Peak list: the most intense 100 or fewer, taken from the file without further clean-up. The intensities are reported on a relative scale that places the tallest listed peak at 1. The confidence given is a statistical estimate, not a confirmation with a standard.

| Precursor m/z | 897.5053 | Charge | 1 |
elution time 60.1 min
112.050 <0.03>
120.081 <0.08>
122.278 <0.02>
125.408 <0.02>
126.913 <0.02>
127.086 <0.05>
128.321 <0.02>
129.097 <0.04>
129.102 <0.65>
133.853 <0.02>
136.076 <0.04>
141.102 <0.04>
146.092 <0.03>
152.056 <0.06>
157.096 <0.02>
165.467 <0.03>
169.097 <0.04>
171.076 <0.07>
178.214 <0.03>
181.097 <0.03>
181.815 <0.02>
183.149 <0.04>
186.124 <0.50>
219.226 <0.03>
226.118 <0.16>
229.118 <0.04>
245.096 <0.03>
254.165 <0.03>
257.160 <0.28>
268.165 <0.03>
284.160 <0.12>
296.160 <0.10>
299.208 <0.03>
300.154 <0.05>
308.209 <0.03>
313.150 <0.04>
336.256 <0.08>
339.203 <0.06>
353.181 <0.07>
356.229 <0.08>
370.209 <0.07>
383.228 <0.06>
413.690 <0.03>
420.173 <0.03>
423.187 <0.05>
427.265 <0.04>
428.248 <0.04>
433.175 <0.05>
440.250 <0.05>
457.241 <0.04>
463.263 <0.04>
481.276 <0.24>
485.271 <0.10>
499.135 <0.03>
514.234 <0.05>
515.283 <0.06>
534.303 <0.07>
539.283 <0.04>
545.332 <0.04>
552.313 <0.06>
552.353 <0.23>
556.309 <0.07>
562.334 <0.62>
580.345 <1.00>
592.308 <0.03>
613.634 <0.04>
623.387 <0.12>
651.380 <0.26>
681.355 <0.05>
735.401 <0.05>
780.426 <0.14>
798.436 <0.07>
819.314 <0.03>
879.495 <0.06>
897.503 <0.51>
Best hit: [Gln->pyro-Glu]-QLAGKVAEV
Estimated probability: 98%
Mods: cyclisation to pyroglutamate on the N-terminus
Formula: C40H68N10O13
Bond coverage: 6 of 8
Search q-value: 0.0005
Protein's organism: Homo sapiens
Order not shown by the fragments: Q1-A3
Peak labels: 545.332 [y5] | 296.160 [b3 +[Gln->pyro-Glu]-QLA] | 353.181 [b4 +G] | 481.276 [b5 +K] | 580.345 [b6 +V] | 651.380 [b7 +A] | 780.426 [b8 +E] | 229.118 [y2-H2O] | 300.154 [y3-H2O] | 463.263 [b5-H2O] | 562.334 [b6-H2O] | 268.165 [a3] | 552.353 [a6] | 623.387 [a7] | 879.495 [p-H2O] | 897.503 [p] | 257.160 [int(AGK)] | 299.208 [int(KVA)] | 356.229 [int(AGKV)] | 428.248 [int(KVAE)]

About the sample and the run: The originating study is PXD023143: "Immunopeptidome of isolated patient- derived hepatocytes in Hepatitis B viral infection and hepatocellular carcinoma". The sample is from Homo sapiens. Sample conditions: extract: HLA-I bound peptides (immunoprecipitation). The peptides under study were measured in the absence of a protease digestion step. Precursors were fragmented using HCD; instrument: Orbitrap Fusion Lumos.